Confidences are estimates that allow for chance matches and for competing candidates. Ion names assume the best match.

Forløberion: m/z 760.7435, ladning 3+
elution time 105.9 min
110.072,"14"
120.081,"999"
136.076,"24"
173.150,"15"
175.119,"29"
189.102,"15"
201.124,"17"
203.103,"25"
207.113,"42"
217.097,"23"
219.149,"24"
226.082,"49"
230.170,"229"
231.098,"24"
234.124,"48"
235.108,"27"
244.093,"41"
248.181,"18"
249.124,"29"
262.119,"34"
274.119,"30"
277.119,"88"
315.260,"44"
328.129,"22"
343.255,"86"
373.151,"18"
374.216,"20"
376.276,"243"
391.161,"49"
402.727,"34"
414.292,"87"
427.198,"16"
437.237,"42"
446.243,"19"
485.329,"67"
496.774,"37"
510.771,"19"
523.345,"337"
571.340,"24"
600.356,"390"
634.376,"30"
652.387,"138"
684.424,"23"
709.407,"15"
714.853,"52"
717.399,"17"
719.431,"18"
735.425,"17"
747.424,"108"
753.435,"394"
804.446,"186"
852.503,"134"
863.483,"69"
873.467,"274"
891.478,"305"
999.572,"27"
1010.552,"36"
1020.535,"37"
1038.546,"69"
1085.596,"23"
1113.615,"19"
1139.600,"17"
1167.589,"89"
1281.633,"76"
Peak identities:
* 376.276 = y1 +K(tmt)
* 523.345 = y2 +F
* 652.387 = y3 +E
* 753.435 = y4 +T
* 852.503 = y5 +V
* 999.572 = y6 +F
* 1113.615 = y7 +N
* 343.255 = b1 +(tmt)-I
* 414.292 = b2 +A
* 485.329 = b3 +A
* 600.356 = b4 +D
* 747.424 = b5 +F
* 804.446 = b6 +G
* 891.478 = b7 +S
* 1038.546 = b8 +F
* 1167.589 = b9 +E
* 1281.633 = b10 +N
* 634.376 = y3-H2O
* 735.425 = y4-H2O
* 873.467 = b7-H2O
* 1020.535 = b8-H2O
* 315.260 = a1
* 719.431 = a5
* 863.483 = a7
* 1010.552 = a8
* 1139.600 = a9
* 201.124 = internal VT
* 203.103 = internal TE-CO
* 207.113 = internal SF-CO
* 217.097 = internal SF-H2O
* 226.082 = internal EN-H2O
* 231.098 = internal TE
* 234.124 = internal NF-CO
* 235.108 = internal SF
* 244.093 = internal EN
* 249.124 = internal FE-CO
* 262.119 = internal NF
* 277.119 = internal FE
* 373.151 = internal FEN-H2O
* 391.161 = internal FEN
* 120.081 = immonium F
* 230.170 = whole tag
Possible sequences:
1. (tmt)-IAADFGSFENFVTEFK(tmt) (prob. 90%)
Mods: a TMT 6/10/11-plex tag on the N-terminus and a TMT 6/10/11-plex tag on K16 | Theoretical neutral mass: 2279.1880 Da | Mass error: +9.1 ppm | Backbone bonds with an ion: 15 of 15 | Observed mass: 2279.209 Da | Order not fixed by the main ion series: none

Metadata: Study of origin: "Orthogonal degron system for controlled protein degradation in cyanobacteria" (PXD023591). Taxonomy: Synechococcus elongatus PCC 7942 = FACHB-805. The sample: strain: PCC 7942; method: TMT labelling, nanoLC-MS/MS Q Exactive HF-X, HCD DDA; mixed conditions: uninduced, 2 h induced, 4 h induced degron system (3 replicates each). The protein sample was treated with trypsin for digestion.